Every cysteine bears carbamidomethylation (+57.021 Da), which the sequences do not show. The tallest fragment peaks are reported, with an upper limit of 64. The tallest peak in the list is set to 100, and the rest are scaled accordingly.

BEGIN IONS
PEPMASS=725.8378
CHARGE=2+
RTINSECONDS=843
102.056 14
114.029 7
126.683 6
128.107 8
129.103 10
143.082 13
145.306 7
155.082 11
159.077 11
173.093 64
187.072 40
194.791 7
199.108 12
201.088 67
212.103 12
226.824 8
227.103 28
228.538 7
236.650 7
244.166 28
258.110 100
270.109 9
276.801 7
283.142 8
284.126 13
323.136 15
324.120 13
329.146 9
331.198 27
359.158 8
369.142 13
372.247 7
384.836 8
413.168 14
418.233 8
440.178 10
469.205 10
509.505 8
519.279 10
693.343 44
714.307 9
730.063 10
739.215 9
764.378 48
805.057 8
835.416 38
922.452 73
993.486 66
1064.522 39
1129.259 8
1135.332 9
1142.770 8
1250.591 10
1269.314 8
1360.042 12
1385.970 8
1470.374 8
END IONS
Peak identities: immonium E at 102.056 | y1-H2O at 129.103 | int AA at 143.082 | int AS at 159.077 | a2 at 173.093 | int EG at 187.072 | b2 at 201.088 | y2 at 244.166 | b3 at 258.110 | int GEAA at 329.146 | y3 at 331.198 | int EAAS at 359.158 | b4-H2O at 369.142 | y4 at 418.233 | b5-H2O at 440.178 | y5 at 519.279 | y7 at 693.343 | y8 at 764.378 | y9 at 835.416 | y10 at 922.452 | y11 at 993.486 | y12 at 1064.522 | y14 at 1250.591
Top candidate: AEGEAASAASSTSSPK (very high, 99%)
Calculated mass: 1449.6583 Da; Precursor error: +1.9 ppm; Intensity explained: 70%; Measured neutral mass: 1449.661 Da

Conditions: Material from Homo sapiens was analysed. The sample: strain: EBV-transformed B-lymphoblastoid cell line; material: cells; medium: RPMI with 10% fetal calf serum; extract: HLA-DQ bound peptides, anti-DQ affinity purification and acid elution; method: nano-LC C18, Q Exactive data-dependent acquisition, positive mode. Frag. method: HCD.